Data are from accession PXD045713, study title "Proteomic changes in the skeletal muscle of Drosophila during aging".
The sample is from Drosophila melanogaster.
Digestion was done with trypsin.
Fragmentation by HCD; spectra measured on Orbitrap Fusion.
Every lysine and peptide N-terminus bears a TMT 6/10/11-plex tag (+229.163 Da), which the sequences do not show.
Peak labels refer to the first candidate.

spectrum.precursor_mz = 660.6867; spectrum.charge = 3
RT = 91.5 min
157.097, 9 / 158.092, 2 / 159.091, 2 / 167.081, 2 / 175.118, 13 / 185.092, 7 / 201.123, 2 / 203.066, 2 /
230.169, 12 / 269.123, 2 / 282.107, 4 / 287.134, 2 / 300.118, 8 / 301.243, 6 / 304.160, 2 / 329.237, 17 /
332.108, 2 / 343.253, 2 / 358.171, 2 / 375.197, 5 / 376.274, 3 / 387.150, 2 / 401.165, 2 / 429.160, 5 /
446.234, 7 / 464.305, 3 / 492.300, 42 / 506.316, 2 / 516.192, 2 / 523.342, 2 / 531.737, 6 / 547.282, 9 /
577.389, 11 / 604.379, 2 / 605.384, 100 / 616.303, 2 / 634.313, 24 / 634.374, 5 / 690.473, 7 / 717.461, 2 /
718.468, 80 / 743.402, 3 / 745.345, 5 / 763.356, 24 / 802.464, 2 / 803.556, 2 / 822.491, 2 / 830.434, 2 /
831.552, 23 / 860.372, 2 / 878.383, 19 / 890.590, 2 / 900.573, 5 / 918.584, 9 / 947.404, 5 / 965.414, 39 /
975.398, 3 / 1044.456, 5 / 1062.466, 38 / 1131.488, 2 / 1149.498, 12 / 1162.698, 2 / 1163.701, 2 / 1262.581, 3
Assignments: 175.118 y1 +R; 304.160 y2 +E; 375.197 y3 +A; 446.234 y4 +A; 547.282 y5 +T; 634.313 y6 +S; 763.356 y7 +E; 878.383 y8 +D; 965.414 y9 +S; 1062.466 y10 +P; 531.737 y10^2; 1149.498 y11 +S; 1262.581 y12 +L; 329.237 b1 +V; 492.300 b2 +Y; 605.384 b3 +L; 718.468 b4 +I; 831.552 b5 +L; 918.584 b6 +S; 158.092 y1-NH3; 287.134 y2-NH3; 358.171 y3-NH3; 616.303 y6-H2O; 745.345 y7-H2O; 860.372 y8-H2O; 947.404 y9-H2O; 1044.456 y10-H2O; 1131.488 y11-H2O; 900.573 b6-H2O; 301.243 a1; 464.305 a2; 577.389 a3; 690.473 a4; 803.556 a5; 890.590 a6; 157.097 internal SP-CO; 167.081 internal SP-H2O; 185.092 internal SP; 201.123 internal LS; 203.066 internal SD; 282.107 internal PSD-H2O; 300.118 internal PSD; 332.108 internal SDE; 387.150 internal SPSD; 429.160 internal PSDE; 516.192 internal PSDES; 230.169 whole tag
Potential peptides:
1) VYLILSPSDESTAAER | 99%
Mods: only the fixed ones
Elemental formula: C84[13C]4H143N20[15N]O30
Theoretical neutral mass: 1979.0414 Da
Matched intensity: 94%
Observed mass: 1979.038 Da
Order not fixed by the main ion series: none